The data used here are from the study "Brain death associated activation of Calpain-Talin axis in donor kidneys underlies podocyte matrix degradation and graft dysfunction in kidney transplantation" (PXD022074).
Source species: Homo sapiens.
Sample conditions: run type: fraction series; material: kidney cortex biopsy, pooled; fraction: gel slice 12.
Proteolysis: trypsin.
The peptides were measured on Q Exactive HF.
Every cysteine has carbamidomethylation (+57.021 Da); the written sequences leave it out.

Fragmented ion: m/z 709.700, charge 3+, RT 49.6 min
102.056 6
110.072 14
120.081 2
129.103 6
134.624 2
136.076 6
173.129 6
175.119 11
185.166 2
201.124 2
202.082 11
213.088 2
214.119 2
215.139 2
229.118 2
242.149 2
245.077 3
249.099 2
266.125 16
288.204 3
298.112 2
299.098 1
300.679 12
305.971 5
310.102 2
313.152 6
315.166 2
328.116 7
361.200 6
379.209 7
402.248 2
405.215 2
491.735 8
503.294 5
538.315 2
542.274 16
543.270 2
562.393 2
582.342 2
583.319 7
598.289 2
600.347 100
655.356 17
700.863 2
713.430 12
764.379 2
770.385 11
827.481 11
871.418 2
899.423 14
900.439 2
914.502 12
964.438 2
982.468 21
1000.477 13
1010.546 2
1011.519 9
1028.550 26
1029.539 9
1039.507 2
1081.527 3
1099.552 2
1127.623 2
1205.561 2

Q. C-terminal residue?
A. Arginine, symbol R.

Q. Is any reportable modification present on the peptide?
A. Negative.

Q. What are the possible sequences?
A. HQLYIDETVNSNIPTNLR (confident, 99%)

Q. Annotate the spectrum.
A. immonium E = 102.056, immonium H = 110.072, immonium Y = 136.076, int TV-CO = 173.129, y1 = 175.119, int TV = 201.124, int NS = 202.082, int VN = 214.119, int ID = 229.118, int QL = 242.149, int DE = 245.077, b2-NH3 = 249.099, b2 = 266.125, y2 = 288.204, y5^2+ = 300.679, int PTN = 313.152, int TVN = 315.166, b3-H2O = 361.200, b3 = 379.209, y3 = 402.248, int QLY = 405.215, b8-H2O^2+ = 491.735, y4 = 503.294, b4 = 542.274, y5-H2O = 582.342, y5-NH3 = 583.319, b10-H2O^2+ = 598.289, y5 = 600.347, b5 = 655.356, y6 = 713.430, b13^2+ = 764.379, b6 = 770.385, y7 = 827.481, b7 = 899.423, y8 = 914.502, b8-H2O = 982.468, b8 = 1000.477, y9-H2O = 1010.546, y9-NH3 = 1011.519, y9 = 1028.550, b9-H2O = 1081.527, b9 = 1099.552, y10 = 1127.623

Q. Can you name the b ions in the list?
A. b2, b3, b4, b5, b6, b7, b8, b9 and b13.

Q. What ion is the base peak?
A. The peak at m/z 600.347 is y5: the last 5 residues (PTNLR), charge 1+.